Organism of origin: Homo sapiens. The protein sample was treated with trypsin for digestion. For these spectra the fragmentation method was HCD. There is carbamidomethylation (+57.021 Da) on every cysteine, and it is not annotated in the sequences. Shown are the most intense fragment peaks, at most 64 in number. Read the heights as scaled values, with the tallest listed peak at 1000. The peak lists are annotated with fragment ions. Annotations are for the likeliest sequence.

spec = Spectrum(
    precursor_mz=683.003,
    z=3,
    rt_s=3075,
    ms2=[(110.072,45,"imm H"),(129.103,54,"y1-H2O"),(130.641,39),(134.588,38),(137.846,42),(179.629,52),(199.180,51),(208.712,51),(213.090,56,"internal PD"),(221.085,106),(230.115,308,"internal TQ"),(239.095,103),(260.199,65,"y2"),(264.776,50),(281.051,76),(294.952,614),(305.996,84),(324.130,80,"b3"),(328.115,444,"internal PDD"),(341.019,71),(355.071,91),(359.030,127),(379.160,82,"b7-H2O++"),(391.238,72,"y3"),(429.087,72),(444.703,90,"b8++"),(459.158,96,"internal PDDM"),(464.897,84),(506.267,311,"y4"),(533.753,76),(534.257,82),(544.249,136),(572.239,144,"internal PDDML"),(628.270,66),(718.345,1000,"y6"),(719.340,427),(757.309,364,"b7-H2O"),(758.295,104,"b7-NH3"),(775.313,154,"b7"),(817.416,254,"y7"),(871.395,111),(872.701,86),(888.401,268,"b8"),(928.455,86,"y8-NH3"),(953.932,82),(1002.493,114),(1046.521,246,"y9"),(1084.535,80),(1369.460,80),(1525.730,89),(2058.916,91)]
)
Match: EGHQHGEILTQVPDDMLK
Match probability: 99%
Mods: none | Monoisotopic mass: 2045.9840 Da | Matched intensity: 57% | Protein: Zinc finger protein 433 (ZNF433, Q8N7K0) | Order not shown by the fragments: E1-H3, Q4-E7, T10-Q11, P13-D14, L17-K18